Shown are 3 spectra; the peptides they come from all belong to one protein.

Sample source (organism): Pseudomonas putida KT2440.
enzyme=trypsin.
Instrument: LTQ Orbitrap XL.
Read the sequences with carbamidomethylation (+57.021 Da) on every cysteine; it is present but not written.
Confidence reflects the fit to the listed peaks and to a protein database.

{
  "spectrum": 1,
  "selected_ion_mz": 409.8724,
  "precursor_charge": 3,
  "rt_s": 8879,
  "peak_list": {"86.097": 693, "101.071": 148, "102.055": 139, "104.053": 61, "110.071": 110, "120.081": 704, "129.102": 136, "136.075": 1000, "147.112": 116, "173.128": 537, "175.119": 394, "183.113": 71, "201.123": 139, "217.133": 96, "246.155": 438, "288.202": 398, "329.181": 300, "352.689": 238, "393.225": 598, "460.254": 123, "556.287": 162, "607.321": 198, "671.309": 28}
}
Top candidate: SIQVEDYFAR (0.99)
Explained peaks:
  86.097 L/I immonium
  101.071 Q immonium
  102.055 E immonium
  120.081 F immonium
  136.075 Y immonium
  173.128 a2
  175.119 y1
  183.113 b2-H2O
  201.123 b2
  246.155 y2
  329.181 b3
  393.225 y3
  556.287 y4
  671.309 y5

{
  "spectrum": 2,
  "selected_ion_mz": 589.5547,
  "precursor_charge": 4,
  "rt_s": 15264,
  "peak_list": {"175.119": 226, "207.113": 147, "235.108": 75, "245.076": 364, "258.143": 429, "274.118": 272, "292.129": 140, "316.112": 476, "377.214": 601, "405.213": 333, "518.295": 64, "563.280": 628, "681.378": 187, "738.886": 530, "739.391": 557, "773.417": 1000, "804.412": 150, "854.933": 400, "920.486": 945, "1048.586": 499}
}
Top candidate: FSGLIETMDEAIKFPIWTEK (0.99)
Explained peaks:
  207.113 a2
  235.108 b2
  245.076 internal-DE
  258.143 y2-H2O
  274.118 b3-H2O
  292.129 b3
  316.112 internal-DEA
  405.213 b4
  518.295 b5
  563.280 y4
  681.378 y11 2+
  738.886 y12 2+
  739.391 y12 2+ iso1
  773.417 y6
  804.412 y13 2+
  854.933 y14 2+
  920.486 y7
  1048.586 y8

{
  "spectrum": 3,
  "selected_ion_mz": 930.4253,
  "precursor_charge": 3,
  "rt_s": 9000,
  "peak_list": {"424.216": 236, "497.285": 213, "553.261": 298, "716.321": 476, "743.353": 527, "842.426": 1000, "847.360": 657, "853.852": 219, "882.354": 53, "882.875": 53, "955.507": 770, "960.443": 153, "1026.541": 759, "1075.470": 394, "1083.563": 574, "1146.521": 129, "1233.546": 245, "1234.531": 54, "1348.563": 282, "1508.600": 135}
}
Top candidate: KGEAEEVVIAGPTCDSADIMYENYK (0.99)
Explained peaks:
  424.216 y3
  553.261 y4
  716.321 y5
  743.353 b7
  842.426 b8
  847.360 y6
  853.852 y14 2+
  882.354 y15 2+
  955.507 b9
  960.443 y7
  1026.541 b10
  1075.470 y8
  1083.563 b11
  1146.521 y9
  1233.546 y10
  1348.563 y11
  1508.600 y12

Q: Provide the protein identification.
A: ornithine decarboxylase (speC, Q88PI6).

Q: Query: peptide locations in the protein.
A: SIQVEDYFAR (2-11), FSGLIETMDEAIKFPIWTEK (302-321), KGEAEEVVIAGPTCDSADIMYENYK (322-346).

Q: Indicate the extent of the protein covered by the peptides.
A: 55 of 387 residues, which is 14%.